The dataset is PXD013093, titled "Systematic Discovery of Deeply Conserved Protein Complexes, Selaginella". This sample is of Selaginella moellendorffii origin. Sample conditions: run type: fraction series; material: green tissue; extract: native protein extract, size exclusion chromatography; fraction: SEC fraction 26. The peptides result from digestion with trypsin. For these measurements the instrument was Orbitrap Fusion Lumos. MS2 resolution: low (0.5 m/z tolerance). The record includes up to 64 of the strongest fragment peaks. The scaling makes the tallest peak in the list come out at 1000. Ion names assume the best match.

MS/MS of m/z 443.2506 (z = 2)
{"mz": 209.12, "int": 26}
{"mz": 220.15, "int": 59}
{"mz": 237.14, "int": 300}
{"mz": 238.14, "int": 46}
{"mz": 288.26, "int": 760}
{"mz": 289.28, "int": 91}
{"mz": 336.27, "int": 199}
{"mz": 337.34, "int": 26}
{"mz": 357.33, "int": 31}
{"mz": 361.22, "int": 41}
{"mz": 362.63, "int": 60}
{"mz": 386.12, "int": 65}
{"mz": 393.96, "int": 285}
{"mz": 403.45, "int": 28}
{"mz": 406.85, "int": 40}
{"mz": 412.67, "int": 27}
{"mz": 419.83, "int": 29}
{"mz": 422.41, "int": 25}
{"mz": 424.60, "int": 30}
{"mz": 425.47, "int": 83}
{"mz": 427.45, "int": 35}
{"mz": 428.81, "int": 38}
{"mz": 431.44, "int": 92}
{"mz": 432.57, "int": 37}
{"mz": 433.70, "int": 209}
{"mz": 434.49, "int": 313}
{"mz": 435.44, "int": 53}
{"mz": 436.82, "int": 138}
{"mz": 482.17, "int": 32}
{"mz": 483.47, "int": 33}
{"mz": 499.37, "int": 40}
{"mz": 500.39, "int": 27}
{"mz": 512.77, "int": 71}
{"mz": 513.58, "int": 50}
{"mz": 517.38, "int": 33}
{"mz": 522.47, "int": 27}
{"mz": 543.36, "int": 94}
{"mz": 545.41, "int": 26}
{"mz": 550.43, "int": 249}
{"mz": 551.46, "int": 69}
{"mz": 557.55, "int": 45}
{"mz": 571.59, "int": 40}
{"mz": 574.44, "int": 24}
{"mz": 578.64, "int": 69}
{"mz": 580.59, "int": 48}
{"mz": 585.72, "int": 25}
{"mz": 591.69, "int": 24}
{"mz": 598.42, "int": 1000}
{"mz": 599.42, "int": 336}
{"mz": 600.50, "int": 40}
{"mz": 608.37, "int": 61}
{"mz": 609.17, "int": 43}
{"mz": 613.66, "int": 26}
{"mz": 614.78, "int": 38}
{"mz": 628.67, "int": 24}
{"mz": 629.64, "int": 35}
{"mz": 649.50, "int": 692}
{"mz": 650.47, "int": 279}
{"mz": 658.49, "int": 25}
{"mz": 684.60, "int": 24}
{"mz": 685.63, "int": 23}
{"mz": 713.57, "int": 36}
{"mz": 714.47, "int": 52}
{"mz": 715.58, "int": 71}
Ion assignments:
598.42	b5+
288.26	y2+
649.50	y5+
599.42	b5+ iso1
434.49	precursor-H2O++
237.14	b2+
393.96	y6++
650.47	y5+ iso1
550.43	y4+
336.27	b3+
551.46	y4+ iso1
Putative IDs:
1) VHVFDLR (98%)
Mods: none
Chemical formula: C41H64N12O10
Precursor error: -0.2 ppm
Cleavages seen: 4 of 6
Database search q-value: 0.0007